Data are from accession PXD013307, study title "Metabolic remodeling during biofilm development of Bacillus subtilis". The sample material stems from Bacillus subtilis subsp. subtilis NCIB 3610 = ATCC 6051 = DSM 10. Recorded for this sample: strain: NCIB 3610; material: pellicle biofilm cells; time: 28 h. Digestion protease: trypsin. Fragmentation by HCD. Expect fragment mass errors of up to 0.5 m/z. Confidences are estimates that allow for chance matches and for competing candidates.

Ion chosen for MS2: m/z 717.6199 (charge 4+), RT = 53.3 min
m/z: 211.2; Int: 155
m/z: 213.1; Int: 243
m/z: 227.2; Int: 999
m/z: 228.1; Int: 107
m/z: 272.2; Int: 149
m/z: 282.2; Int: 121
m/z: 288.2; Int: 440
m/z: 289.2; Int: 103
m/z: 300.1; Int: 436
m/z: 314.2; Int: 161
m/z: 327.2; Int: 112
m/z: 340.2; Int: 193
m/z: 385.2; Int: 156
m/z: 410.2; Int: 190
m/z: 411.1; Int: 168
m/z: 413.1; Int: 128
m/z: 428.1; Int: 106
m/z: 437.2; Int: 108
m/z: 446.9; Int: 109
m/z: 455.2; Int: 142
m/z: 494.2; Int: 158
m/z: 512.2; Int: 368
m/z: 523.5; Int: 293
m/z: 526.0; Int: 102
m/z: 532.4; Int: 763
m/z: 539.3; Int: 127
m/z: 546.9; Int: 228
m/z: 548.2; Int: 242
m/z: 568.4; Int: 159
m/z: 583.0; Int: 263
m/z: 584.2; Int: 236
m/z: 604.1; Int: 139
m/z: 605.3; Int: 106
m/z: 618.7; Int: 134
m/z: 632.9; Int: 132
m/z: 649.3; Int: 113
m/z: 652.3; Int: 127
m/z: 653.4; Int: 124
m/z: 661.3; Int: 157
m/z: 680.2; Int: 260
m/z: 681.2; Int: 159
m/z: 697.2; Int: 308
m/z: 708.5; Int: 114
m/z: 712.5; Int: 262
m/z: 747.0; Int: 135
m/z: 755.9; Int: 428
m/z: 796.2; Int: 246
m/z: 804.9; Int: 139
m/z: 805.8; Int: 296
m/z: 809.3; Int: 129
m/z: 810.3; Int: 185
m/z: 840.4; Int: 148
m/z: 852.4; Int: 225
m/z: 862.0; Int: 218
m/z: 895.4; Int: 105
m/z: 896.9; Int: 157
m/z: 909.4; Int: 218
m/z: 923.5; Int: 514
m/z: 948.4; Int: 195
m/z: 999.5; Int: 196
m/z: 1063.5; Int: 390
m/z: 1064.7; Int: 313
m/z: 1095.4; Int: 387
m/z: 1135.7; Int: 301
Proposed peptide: GDPPKEDLPDAEIVNLTPGTM[Oxidation]LYLPR [0.90]
Error: +2.9 ppm
Cleavages seen: 10 of 25
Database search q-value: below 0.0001
Taxon: Bacillus subtilis
Assignments:
| m/z | ion |
|---|---|
| 272.2 | y2 |
| 385.2 | y3 |
| 532.4 | y9 2+ |
| 548.2 | y4 |
| 568.4 | b11 2+ |
| 583.0 | y10 2+ |
| 632.9 | b12 2+ |
| 661.3 | y5 |
| 796.2 | b15 2+ |
| 852.4 | b8 or b16 2+ |
| 909.4 | y7 |
| 1063.5 | y9 |
| 1135.7 | b11 |